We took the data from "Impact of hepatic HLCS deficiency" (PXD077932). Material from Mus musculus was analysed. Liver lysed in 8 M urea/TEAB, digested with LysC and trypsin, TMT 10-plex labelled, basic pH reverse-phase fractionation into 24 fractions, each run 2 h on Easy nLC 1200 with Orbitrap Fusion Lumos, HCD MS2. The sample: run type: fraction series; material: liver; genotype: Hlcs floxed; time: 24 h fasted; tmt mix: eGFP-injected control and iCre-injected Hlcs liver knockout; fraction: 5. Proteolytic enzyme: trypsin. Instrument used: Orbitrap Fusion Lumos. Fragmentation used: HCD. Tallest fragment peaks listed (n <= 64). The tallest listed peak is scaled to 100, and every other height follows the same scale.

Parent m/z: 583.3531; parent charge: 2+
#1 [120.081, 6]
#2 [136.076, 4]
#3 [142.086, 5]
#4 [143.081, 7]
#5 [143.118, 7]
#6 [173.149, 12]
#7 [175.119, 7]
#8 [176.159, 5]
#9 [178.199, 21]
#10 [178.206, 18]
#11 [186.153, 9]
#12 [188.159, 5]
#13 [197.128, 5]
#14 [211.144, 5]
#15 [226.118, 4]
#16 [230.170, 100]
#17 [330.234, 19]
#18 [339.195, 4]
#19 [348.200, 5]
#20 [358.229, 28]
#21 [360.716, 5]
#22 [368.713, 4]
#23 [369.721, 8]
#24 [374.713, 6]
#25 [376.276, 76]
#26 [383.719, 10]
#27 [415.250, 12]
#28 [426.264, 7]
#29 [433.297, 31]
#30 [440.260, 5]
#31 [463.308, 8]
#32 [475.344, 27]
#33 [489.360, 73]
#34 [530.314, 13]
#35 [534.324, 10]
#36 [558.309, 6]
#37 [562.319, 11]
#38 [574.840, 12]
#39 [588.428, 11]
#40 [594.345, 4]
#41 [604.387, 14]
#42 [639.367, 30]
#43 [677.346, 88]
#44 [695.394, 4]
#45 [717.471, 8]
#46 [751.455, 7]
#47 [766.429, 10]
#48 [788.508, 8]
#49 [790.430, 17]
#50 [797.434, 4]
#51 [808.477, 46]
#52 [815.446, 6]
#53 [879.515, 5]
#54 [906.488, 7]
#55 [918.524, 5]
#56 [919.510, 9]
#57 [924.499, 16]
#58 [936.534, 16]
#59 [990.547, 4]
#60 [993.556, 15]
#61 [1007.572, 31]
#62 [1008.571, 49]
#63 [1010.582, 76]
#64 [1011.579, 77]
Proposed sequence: [+229.1629]-GAFGEVK[+229.1629] 75%; else [+229.1629]-GAGFEVK[+229.1629] 15%
These differ by one swap of neighbours.
Measured neutral mass: 1164.692 Da
Peak annotations (first sequence): 120.081 immonium F, 230.170 cleaved tag, 330.234 a2, 358.229 b2, 376.276 y1, 440.260 y6++, 475.344 y2, 534.324 a4, 562.319 b4, 574.840 parent-NH3++, 604.387 y3, 790.430 b6, 808.477 y5, 879.515 y6